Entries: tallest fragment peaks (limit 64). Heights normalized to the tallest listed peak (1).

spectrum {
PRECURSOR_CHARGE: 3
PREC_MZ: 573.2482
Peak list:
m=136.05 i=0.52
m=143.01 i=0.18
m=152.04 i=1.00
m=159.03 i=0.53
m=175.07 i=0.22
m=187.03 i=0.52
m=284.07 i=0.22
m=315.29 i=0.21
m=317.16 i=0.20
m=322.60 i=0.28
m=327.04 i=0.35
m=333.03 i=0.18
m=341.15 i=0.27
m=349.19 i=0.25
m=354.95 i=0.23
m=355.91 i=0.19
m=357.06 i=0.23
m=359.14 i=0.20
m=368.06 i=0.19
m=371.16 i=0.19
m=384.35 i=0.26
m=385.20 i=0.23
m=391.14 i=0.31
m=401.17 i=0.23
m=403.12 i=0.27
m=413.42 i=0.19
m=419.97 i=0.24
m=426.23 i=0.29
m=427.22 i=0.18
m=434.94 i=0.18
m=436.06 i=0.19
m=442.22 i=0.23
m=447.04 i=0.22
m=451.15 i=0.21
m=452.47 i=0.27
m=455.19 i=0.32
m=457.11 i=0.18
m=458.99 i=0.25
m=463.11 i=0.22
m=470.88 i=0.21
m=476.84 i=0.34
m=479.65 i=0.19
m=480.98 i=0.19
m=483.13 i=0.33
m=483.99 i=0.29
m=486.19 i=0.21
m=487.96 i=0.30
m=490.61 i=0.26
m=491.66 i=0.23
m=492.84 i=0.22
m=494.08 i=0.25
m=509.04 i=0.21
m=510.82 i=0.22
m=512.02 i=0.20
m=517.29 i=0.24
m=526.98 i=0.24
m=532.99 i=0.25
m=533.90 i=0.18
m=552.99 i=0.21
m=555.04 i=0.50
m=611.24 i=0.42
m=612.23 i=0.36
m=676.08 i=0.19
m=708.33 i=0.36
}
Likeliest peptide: DADVSEES[Phospho]PPPLPER - 60%; else DADVS[Phospho]EESPPPLPER - 40%
Same sequence; the site is what is uncertain.
Protein's organism: Mus musculus
Ions assigned (best match):
- 159.03: a2
- 175.07: y1
- 187.03: b2
- 401.17: y3 or b4
- 403.12: y7²⁺
- 457.11: b8²⁺ or b9-H3PO4²⁺
- 611.24: y5
- 708.33: y6

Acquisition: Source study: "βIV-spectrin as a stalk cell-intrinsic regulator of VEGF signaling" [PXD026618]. The origin of the sample is Mus musculus. Cell lysates in-gel digested with trypsin or in-solution digested with sequential TiO2/Fe-NTA phosphopeptide enrichment (n=3 per group); nanoLC-ESI-MS/MS positive mode on Orbitrap Fusion Lumos; Mascot/Scaffold search, Progenesis label-free quantification. Conditions of this sample: material: endothelial cells; extract: phosphopeptide enrichment, Fe-NTA. The mass spectrometer was Orbitrap Fusion Lumos. Expect fragment mass errors of up to 0.5 m/z.